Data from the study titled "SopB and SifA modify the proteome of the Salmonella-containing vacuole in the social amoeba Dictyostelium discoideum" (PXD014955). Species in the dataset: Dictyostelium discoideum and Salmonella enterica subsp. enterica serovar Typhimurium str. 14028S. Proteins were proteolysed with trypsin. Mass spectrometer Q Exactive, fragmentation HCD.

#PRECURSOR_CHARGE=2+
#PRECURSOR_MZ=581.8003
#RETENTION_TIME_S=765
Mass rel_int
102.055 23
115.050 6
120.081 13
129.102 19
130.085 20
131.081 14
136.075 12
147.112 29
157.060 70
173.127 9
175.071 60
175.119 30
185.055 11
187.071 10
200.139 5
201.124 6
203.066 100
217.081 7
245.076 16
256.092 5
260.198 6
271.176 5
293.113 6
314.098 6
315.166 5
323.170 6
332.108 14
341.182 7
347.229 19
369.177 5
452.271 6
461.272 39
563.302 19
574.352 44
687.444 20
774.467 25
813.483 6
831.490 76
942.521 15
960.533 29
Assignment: SDEGSLLNSIK (prob. 99%)
Mods: none; Theoretical neutral mass: 1161.5877 Da; Error: -1.4 ppm; Explained intensity: 75%; Cleavages seen: 9 of 10; Protein: Poly [ADP-ribose] polymerase (DDB_G0286613, Q54LJ4); Residues: 2094-2104; Neutral mass: 1161.586 Da; Residues the ladder does not order: S1-D2
Annotation:
102.06 → imm E
129.10 → y1-H2O
130.09 → y1-NH3
147.11 → y1
173.13 → internal SL-CO
175.07 → a2
185.06 → b2-H2O
187.07 → internal EG
201.12 → internal SL
203.07 → b2
217.08 → internal DE-CO
245.08 → internal DE
260.20 → y2
314.10 → b3-H2O
315.17 → internal LNS
332.11 → b3
347.23 → y3
461.27 → y4
574.35 → y5
687.44 → y6
774.47 → y7
813.48 → y8-H2O
831.49 → y8
942.52 → y9-H2O
960.53 → y9